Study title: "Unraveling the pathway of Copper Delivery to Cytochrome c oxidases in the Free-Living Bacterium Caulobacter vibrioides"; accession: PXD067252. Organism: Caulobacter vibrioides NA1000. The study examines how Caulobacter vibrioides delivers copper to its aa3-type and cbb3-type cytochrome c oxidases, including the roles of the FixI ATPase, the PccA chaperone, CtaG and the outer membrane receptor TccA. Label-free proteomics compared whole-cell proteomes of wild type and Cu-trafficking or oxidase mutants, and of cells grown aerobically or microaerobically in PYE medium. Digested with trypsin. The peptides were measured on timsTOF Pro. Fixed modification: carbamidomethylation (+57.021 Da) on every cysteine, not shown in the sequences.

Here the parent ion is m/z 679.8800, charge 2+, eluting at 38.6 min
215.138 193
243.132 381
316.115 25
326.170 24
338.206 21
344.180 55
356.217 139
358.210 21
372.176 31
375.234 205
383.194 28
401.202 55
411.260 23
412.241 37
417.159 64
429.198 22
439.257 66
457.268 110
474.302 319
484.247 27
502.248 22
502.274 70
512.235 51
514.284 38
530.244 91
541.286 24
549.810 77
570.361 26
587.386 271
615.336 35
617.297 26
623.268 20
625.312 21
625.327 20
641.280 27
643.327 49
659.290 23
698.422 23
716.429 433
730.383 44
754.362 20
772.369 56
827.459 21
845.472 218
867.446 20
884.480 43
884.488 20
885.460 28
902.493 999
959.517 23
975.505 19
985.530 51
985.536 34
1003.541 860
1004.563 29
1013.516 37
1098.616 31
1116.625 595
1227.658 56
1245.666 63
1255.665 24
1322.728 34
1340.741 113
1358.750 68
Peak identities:
* 375.23 = y3
* 474.30 = y4
* 587.39 = y5
* 716.43 = y6
* 845.47 = y7
* 902.49 = y8
* 1003.54 = y9
* 502.27 = y9²⁺
* 1116.63 = y10
* 1245.67 = y11
* 243.13 = b2
* 356.22 = b3
* 457.27 = b4
* 514.28 = b5
* 643.33 = b6
* 772.37 = b7
* 885.46 = b8
* 358.21 = y3-NH3
* 570.36 = y5-NH3
* 698.42 = y6-H2O
* 827.46 = y7-H2O
* 884.48 = y8-H2O
* 985.53 = y9-H2O
* 1098.62 = y10-H2O
* 549.81 = y10-H2O²⁺
* 1227.66 = y11-H2O
* 338.21 = b3-H2O
* 439.26 = b4-H2O
* 625.31 = b6-H2O
* 754.36 = b7-H2O
* 867.45 = b8-H2O
* 215.14 = a2
* 615.34 = a6
* 1358.75 = precursor
* 316.12 = internal GEE
* 326.17 = internal ELT-H2O
* 344.18 = internal ELT
* 372.18 = internal EEI
* 401.20 = internal ELTG
* 417.16 = internal TGEE
* 429.20 = internal GEEI
Best candidate: LELTGEEIVSIR
Match confidence: 0.99
Modifications: none | Molecular formula: C59H103N15O21 | Calculated mass: 1357.7453 Da | Matched intensity: 88% | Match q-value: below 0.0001 | Taxon: Caulobacter vibrioides | Observed mass: 1357.745 Da | Residues the ladder does not order: S10-R12